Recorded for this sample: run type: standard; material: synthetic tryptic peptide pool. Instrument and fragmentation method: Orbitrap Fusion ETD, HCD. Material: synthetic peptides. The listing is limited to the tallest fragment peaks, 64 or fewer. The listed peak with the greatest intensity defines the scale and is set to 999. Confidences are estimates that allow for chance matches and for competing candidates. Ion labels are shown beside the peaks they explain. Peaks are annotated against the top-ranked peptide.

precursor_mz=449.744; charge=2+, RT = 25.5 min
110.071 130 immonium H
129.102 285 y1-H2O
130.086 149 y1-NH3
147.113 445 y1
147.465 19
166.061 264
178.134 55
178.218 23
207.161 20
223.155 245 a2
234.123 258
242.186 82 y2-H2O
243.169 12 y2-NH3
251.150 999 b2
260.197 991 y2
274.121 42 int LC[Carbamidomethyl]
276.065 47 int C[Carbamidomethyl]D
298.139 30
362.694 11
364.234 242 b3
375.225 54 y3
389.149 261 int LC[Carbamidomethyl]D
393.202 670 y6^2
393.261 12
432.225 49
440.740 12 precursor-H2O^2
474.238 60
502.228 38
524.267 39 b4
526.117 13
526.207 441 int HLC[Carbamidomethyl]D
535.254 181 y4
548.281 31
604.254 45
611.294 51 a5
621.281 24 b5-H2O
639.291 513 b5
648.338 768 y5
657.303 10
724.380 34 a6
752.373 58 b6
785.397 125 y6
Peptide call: LHLC[Carbamidomethyl]DIK
Conf.: secure, 99%
Calculated monoisotopic mass: 897.4742 Da
Backbone bonds with an ion: 6 of 6
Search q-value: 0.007
Precursor neutral mass: 897.473 Da
Stretches of unproven order: none